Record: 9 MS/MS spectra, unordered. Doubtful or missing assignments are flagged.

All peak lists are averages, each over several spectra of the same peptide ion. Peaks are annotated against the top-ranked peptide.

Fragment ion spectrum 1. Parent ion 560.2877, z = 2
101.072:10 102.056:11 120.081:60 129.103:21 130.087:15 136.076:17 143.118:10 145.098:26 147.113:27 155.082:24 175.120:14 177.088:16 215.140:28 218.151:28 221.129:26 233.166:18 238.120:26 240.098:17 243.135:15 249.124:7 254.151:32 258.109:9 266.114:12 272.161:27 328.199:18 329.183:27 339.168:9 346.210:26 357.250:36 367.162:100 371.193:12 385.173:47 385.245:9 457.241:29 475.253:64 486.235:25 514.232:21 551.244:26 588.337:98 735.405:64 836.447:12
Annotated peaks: Q immonium at 101.07, E immonium at 102.06, F immonium at 120.08, y1-H2O at 129.10, y1-NH3 at 130.09, y1 at 147.11, internal-IE-CO at 215.14, y2 at 218.15, internal-TF-CO at 221.13, internal-EQ-H2O at 240.10, internal-IE at 243.14, internal-TF at 249.12, internal-EQ at 258.11, b3-H2O at 266.11, y3-H2O at 328.20, y3-NH3 at 329.18, y3 at 346.21, b4-H2O at 367.16, internal-IEQ at 371.19, b4 at 385.17, y4-H2O at 457.24, y4 at 475.25, b5-H2O at 514.23, y5 at 588.34, y6 at 735.41, y7 at 836.45
Top candidate: Q[-17.0265]TATFIEQAK (confidence 0.99)
Species: Escherichia coli
Residues the ladder does not order: Q1-A3

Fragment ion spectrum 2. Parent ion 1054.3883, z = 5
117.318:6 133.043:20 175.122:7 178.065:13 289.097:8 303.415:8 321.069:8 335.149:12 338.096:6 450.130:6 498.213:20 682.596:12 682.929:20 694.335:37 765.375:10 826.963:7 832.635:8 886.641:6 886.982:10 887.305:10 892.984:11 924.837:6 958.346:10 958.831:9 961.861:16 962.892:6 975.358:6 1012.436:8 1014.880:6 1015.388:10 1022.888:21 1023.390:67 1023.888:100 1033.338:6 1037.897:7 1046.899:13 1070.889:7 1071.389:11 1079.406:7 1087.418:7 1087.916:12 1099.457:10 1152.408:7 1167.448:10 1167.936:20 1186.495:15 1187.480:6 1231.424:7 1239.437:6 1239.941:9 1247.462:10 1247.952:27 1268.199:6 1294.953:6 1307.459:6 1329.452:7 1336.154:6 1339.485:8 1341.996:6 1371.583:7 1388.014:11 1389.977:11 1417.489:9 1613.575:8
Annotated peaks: C(cam) immonium at 133.04, y1 at 175.12, y2 at 335.15, y3 at 498.21, y5 at 694.34, y6 at 765.38, y17++ at 961.86, y8 at 1012.44, y19-H2O++ at 1046.90, b9-H2O at 1071.39, y9 at 1099.46, y10 at 1186.50, y10 iso1 at 1187.48, y12 at 1371.58
Top candidate: Q[-17.0265]PIC[+57.0215]VTSC[+57.0215]C[+57.0215]QPSC[+57.0215]C[+57.0215]STPC[+57.0215]C[+57.0215]QPTC[+57.0215]C[+57.0215]GQTSC[+57.0215]GSSC[+57.0215]GQSSSC[+57.0215]APVYC[+57.0215]R (confidence 0.60)

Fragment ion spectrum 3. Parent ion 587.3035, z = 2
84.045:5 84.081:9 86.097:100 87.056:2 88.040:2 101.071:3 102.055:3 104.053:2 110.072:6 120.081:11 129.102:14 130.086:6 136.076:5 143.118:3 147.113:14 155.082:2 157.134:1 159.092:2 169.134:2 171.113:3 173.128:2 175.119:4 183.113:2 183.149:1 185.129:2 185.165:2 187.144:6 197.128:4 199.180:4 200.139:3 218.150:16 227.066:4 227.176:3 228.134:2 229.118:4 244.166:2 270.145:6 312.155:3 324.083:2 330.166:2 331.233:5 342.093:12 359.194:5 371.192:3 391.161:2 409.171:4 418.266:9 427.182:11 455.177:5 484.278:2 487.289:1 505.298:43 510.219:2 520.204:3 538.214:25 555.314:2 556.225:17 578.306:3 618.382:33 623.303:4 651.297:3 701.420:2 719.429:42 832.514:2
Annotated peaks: a1 at 84.05, K-NH3 immonium at 84.08, L/I immonium at 86.10, D immonium at 88.04, y1-H2O at 129.10, y1-NH3 at 130.09, y1 at 147.11, internal-LA-CO at 157.13, internal-LA at 185.13, y2-H2O at 200.14, y2 at 218.15, b2 at 227.07, internal-DL at 229.12, internal-DLT-H2O at 312.16, b3-H2O at 324.08, internal-DLT at 330.17, y3 at 331.23, b3 at 342.09, internal-SSLA at 359.19, y4 at 418.27, a4 at 427.18, b4 at 455.18, y5-H2O at 487.29, y5 at 505.30, b5-H2O at 538.21, b5 at 556.23, y6 at 618.38, b6-H2O at 651.30, y7-H2O at 701.42, y7 at 719.43, y8 at 832.51
Top candidate: Q[-17.0265]DDLTISSLAK (confidence 0.99)
Species: Escherichia coli
Residues the ladder does not order: Q1-D2

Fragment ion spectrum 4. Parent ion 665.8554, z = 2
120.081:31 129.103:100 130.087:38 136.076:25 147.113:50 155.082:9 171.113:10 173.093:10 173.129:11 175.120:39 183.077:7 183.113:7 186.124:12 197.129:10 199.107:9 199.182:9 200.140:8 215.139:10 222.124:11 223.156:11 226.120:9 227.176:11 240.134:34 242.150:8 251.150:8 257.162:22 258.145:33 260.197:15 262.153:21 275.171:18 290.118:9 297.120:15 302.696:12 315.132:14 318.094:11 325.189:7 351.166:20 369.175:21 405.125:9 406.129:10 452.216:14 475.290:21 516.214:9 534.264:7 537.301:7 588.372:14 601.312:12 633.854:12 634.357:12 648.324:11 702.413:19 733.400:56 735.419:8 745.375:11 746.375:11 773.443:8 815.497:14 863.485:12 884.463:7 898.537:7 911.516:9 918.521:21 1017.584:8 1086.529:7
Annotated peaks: y1-H2O at 129.10, y1-NH3 at 130.09, y1 at 147.11, b2-H2O at 222.12, b2 at 240.13, y2-H2O at 257.16, y2-NH3 at 258.15, y2 at 275.17, b3-H2O at 351.17, b3 at 369.18, b4-CH4SO at 452.22, y4 at 475.29, b4 at 516.21, y5 at 588.37, precursor-CH4SO++ at 633.85, precursor-CH4SO++ iso1 at 634.36, y6 at 702.41, y7 at 815.50, y8-CH4SO at 898.54
Top candidate: Q[-17.0265]KEM[+15.9949]LNLSLQK (confidence 0.99)
Residues the ladder does not order: Q1-K2, S8-L9

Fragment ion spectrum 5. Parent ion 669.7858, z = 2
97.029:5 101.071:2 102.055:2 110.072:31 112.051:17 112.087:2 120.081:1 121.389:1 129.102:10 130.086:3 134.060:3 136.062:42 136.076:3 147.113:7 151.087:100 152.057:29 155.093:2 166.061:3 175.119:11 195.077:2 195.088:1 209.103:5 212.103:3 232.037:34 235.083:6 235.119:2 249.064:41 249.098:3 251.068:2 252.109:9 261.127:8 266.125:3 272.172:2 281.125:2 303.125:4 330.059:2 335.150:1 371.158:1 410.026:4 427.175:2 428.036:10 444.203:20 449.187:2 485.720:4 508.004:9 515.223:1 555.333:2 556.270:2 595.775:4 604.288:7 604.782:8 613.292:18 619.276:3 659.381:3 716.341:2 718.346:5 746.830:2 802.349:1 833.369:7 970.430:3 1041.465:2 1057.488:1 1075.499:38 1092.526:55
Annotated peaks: H immonium at 110.07, R-NH3 immonium at 112.09, F immonium at 120.08, y1 at 175.12, y7++ at 485.72, y4 at 619.28, y5 at 718.35, y6 at 833.37, y7 at 970.43, y8 at 1041.47
Top candidate: Q[-17.0265]DAAHDVC[+57.0215]HFR (confidence 0.90)
Species: Escherichia coli
Residues the ladder does not order: Q1-A3, C8-F10

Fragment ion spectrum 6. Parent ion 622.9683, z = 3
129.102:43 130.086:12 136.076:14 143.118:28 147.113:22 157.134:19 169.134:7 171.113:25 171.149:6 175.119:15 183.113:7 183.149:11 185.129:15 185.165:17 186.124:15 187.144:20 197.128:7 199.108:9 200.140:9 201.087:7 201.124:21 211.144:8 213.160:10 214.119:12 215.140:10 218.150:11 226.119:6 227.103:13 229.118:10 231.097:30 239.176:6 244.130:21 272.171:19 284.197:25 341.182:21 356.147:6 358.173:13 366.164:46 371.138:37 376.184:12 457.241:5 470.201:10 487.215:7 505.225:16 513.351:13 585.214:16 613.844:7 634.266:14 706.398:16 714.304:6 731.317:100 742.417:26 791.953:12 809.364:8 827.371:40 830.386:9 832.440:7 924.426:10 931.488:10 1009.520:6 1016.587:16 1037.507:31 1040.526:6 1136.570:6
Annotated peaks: y1-H2O at 129.10, y1-NH3 at 130.09, y1 at 147.11, internal-VP-CO at 169.13, internal-PL-CO at 183.15, internal-LV-CO at 185.17, internal-GK at 186.12, internal-VP at 197.13, internal-PE-CO at 199.11, internal-PL at 211.14, internal-LV at 213.16, internal-VGG at 214.12, internal-PE at 227.10, y2-H2O at 244.13, internal-KDP at 341.18, internal-PEE at 356.15, y3-H2O at 358.17, y6++ at 366.16, b3 at 371.14, y3 at 376.18, y4-H2O at 487.22, y4 at 505.23, internal-PEEND at 585.21, y5 at 634.27, y6 at 731.32, b8-H2O at 809.36, b8 at 827.37, y7 at 830.39, b9 at 924.43, a10 at 1009.52, b10 at 1037.51, y9 at 1040.53, b11 at 1136.57
Top candidate: Q[-17.0265]MQVGGKDPLVPEENDK (confidence 0.99)
Species: Escherichia coli
Residues the ladder does not order: Q1-Q3, V4-D8, N15-D16

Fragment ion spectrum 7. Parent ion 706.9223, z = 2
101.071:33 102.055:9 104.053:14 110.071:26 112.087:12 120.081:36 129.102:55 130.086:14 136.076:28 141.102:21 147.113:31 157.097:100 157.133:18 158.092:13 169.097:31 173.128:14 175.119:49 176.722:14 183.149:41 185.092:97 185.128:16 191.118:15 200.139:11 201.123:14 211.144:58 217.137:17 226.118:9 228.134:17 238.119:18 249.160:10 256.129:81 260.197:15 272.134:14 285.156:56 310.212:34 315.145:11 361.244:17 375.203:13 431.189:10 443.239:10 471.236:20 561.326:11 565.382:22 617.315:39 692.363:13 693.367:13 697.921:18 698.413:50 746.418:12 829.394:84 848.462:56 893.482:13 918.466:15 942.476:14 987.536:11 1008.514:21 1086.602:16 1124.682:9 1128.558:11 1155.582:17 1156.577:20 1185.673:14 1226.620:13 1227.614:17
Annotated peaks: R-NH3 immonium at 112.09, Y immonium at 136.08, y1-NH3 at 158.09, y1 at 175.12, a2 at 183.15, b2 at 211.14, internal-LGG at 228.13, y3-NH3 at 272.13, b3 at 310.21, b5 at 565.38, precursor-H2O++ at 697.92, precursor-NH3++ at 698.41, y8 at 848.46, y9-NH3 at 987.54, y10-NH3 at 1086.60, b10 at 1124.68, y11-NH3 at 1185.67
Top candidate: PLVVRPSYVLGGR (confidence 0.90)
Species: Escherichia coli
Residues the ladder does not order: P1-L2, V4-R5, P6-L10

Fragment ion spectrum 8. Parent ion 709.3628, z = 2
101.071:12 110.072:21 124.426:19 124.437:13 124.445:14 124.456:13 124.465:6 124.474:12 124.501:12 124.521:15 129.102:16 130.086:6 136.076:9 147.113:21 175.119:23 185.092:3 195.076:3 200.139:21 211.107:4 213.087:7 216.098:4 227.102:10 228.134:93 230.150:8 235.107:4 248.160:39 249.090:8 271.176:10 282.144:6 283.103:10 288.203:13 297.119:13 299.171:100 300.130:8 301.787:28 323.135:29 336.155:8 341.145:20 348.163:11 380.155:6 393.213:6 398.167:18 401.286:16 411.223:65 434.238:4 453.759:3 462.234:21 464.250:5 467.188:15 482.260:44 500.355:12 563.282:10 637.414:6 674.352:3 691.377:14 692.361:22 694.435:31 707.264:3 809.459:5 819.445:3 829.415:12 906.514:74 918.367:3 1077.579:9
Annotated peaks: Q immonium at 101.07, H immonium at 110.07, y1 at 175.12, a2 at 185.09, b2-H2O at 195.08, b2 at 213.09, y2-NH3 at 271.18, y2 at 288.20, internal-QGN at 300.13, b3-H2O at 323.14, b3 at 341.15, b4-H2O at 380.16, b4 at 398.17, y3 at 401.29, y8++ at 453.76, y4 at 500.36, y5 at 637.41, y6 at 694.44, b7-NH3 at 707.26, y7 at 809.46, y8 at 906.51, b9 at 918.37, y10 at 1077.58
Top candidate: Q[-17.0265]TQGNPDGHVILR (confidence 0.99)
Species: Escherichia coli
Residues the ladder does not order: Q1-T2

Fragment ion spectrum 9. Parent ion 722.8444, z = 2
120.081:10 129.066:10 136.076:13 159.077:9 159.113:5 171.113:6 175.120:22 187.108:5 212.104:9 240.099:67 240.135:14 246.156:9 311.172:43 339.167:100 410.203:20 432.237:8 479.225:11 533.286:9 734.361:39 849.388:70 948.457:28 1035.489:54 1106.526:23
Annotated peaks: internal-AS at 159.08, internal-SV-CO at 159.11, internal-VA at 171.11, y1 at 175.12, internal-SV at 187.11, a2 at 212.10, b2 at 240.10, y2 at 246.16, a3 at 311.17, b3 at 339.17, b4 at 410.20, y3 at 432.24, b5-H2O at 479.23, y4 at 533.29, y6 at 734.36, y7 at 849.39, y8 at 948.46, y9 at 1035.49, y10 at 1106.53
Top candidate: Q[-17.0265]QVASVDSNTWAR (confidence 0.99)
Species: Escherichia coli
Residues the ladder does not order: Q1-Q2, S8-N9

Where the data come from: Organism: Escherichia coli. The peptide ions were fragmented by HCD.